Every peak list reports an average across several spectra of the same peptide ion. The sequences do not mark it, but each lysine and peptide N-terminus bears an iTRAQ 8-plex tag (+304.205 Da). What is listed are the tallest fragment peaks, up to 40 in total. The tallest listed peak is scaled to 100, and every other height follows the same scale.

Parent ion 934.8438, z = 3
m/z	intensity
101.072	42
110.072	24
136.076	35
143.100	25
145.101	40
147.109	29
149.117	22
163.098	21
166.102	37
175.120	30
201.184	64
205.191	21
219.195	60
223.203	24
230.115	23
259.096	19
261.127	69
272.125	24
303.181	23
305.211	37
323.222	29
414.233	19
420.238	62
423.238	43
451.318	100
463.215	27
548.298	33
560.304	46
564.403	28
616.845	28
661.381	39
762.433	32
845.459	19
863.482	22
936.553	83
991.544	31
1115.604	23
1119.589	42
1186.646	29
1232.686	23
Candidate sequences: {"N[Deamidated]QLTTQQLIN[Deamidated]GVAGTDFMLK": 0.99}
PTMs: deamidation on N1 and deamidation on N10
Elemental formula: C109[13C]14H204N30[15N]2O39S
Monoisotopic mass: 2801.5095 Da
Intensity explained: 43%
Protein: Periplasmic chaperone PpiD (ppiD, P0ADY1)
Position in protein: 158-177
Organism: Escherichia coli
Order not fixed by the main ion series: I9-V12, G14-M18
Peak assignments:
* 101.07 = immonium Q
* 230.12 = int AGT
* 272.13 = int N[Deamidated]GV
* 305.21 = tag ion
* 420.24 = b1
* 451.32 = y1
* 548.30 = b2
* 564.40 = y2
* 661.38 = b3
* 762.43 = b4
* 845.46 = b5-H2O
* 863.48 = b5
* 991.54 = b6
* 1115.60 = y7
* 1119.59 = b7
* 1186.65 = y8
* 1232.69 = b8

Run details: Origin (species): Escherichia coli. Peptide fragmentation: HCD.